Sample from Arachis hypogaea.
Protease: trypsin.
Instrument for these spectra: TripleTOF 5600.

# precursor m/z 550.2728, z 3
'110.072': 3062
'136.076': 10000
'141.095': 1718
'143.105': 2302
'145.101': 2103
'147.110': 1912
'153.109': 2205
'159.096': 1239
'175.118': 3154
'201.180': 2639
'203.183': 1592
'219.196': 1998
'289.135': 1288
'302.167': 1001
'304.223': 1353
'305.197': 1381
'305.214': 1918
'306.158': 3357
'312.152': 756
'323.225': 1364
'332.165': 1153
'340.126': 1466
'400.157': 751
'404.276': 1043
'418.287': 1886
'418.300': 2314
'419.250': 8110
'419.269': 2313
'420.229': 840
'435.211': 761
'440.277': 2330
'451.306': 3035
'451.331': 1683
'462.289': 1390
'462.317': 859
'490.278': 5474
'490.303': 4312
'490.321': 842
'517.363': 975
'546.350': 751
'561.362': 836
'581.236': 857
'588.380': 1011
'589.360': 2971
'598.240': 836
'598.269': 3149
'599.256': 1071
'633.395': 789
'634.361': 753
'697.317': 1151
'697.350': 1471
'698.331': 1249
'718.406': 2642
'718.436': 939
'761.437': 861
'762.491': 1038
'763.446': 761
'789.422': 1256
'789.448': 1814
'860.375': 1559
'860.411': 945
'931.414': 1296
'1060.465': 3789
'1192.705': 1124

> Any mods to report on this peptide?
Yes, the peptide bears an iTRAQ 8-plex tag on the N-terminus.

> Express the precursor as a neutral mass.
Computed: 1647.797 Da. Method: (m/z − 1.00728) × 3.

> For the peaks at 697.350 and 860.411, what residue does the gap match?
Observed 163.061, residue mass 163.063, matched to tyrosine (Y).

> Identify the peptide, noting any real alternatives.
[iTRAQ8plex]-NAVEAYVYEMR
ID confidence: very high, 99%

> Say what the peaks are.
ion	m/z
immonium Y	136.076
y1	175.118
y2-NH3	289.135
whole tag	305.214
y2	306.158
b1	419.250
y3	435.211
a2	462.289
b2	490.303
a3	561.362
y4-NH3	581.236
b3	589.360
y4	598.269
y5	697.350
b4	718.406
b5	789.448
y6	860.411
y7	931.414
y8	1060.465

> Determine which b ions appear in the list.
b1, b2, b3, b4 and b5.

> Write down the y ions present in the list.
y1, y2, y3, y4, y5, y6, y7 and y8.